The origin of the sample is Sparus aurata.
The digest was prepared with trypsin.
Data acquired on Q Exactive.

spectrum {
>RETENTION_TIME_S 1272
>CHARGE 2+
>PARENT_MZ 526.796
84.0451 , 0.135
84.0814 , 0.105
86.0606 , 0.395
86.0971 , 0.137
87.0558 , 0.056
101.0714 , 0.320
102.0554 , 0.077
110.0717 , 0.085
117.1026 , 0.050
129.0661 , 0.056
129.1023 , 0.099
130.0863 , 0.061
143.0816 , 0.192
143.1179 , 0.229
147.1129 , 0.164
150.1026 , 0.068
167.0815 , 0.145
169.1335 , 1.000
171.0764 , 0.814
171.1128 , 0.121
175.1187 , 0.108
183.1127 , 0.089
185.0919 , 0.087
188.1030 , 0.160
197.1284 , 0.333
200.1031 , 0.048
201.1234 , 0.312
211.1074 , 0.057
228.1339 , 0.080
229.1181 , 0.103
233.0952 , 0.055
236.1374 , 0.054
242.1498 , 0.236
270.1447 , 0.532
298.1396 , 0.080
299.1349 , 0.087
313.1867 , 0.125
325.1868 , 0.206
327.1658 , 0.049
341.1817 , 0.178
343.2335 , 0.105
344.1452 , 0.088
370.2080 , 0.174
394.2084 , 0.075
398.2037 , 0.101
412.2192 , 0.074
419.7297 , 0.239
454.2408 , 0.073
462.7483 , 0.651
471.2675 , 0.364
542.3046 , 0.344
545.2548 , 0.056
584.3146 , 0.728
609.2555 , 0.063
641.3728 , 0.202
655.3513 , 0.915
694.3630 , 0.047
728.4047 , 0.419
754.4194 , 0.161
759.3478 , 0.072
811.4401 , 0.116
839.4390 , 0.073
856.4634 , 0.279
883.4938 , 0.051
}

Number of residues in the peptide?
A total of 10 residues.

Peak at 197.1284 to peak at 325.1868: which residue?
Gap 128.0584: glutamine (Q), residue mass 128.0586.

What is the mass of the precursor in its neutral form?
It comes to 1051.577 Da, via (m/z − 1.00728) × 2.

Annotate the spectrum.
175.1187 = y1 +R, 471.2675 = y4 +PQA, 542.3046 = y5 +A, 641.3728 = y6 +V, 728.4047 = y7 +S, 856.4634 = y8 +Q, 197.1284 = b2 +PV, 325.1868 = b3 +Q, 412.2192 = b4 +S, 454.2408 = y4-17, 839.4390 = y8-17, 419.7297 = y8-18^2, 394.2084 = b4-18, 169.1335 = a2, 84.0451 = imm(Q-17), 101.0714 = imm(Q)

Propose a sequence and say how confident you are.
PVQSVAPQAR
Chance of being right: 0.99

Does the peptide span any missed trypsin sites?
None.

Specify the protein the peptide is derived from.
Drebrin (dbn1, A0A671VC60), residues 347 to 356.

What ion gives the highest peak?
mz=169.1335; ion=a2; description=the first 2 residues (PV), charge 1+, minus CO